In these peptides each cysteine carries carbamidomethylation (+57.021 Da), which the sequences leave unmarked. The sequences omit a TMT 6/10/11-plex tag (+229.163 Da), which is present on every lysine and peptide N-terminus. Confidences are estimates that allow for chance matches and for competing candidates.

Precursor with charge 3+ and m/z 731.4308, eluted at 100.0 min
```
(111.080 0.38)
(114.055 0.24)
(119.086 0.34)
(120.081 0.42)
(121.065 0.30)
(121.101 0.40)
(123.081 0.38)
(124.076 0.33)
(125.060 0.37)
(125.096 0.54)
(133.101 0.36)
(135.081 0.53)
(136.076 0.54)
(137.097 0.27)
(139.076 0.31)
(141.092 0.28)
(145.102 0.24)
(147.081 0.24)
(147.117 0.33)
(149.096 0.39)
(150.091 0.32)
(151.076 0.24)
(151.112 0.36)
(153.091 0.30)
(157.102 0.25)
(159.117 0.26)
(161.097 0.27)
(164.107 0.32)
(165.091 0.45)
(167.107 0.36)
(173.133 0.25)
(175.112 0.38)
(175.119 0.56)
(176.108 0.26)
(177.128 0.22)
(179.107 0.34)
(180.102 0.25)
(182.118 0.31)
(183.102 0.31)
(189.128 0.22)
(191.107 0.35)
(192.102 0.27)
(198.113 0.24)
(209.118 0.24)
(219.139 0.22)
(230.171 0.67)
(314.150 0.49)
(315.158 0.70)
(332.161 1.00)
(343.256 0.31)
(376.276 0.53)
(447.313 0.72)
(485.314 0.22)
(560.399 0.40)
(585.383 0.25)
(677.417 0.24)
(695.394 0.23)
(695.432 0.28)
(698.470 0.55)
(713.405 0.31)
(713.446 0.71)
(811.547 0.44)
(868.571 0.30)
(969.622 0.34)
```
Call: ILELLGTM(ox)TVGQMLAK (possible, 50%); alternatively ILELLGTMTVGQM(ox)LAK (possible, 45%)
Protein's organism: Synechococcus elongatus
Fragment matches (top candidate): y1 = 376.276, y2 = 447.313, y3 = 560.399, b1 = 343.256, b3 = 585.383, b4 = 698.470, b5 = 811.547, b6 = 868.571, b7 = 969.622, intact tag = 230.171

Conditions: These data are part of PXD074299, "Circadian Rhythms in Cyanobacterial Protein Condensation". Taxon: Synechococcus elongatus PCC 7942 = FACHB-805. Sample conditions: strain: PCC 7942; time: dusk; extract: soluble supernatant fraction. The proteins were cleaved with trypsin. These are HCD spectra acquired on Orbitrap Fusion Lumos.